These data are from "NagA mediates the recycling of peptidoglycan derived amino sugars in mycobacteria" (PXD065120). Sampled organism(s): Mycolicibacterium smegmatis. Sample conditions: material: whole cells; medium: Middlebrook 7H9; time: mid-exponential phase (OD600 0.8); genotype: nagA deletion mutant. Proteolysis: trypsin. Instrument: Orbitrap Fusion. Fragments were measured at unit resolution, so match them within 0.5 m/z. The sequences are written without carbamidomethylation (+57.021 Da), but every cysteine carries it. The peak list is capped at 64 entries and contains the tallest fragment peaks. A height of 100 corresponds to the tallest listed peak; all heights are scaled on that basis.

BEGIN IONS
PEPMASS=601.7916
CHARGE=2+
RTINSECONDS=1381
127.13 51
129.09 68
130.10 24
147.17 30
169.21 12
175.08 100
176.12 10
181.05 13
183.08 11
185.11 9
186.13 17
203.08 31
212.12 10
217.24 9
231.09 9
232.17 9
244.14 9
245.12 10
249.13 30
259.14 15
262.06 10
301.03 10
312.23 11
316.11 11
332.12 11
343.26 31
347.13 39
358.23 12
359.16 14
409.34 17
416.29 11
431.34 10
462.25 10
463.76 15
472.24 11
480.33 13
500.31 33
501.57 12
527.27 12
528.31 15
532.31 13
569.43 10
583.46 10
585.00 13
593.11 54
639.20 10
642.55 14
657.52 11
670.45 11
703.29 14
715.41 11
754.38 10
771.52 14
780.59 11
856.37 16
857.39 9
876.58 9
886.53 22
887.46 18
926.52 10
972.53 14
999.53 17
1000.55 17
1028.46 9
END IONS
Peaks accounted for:
175.08  y1
347.13  y3
462.25  y4
703.29  y7
500.31  b4
670.45  b6
856.37  b8
1028.46  b10
343.26  y7-H2O²⁺
129.09  a1
472.24  a4
593.11  p-H2O²⁺
857.39  b8 isotope
First choice: RLDDAVADGDR, 0.99
PTMs: none; Chemical formula: C47H79N17O20; Precursor error: -0.1 ppm; Share of listed intensity explained: 36%; Order not shown by the fragments: R1-D4, A5-V6, G9-D10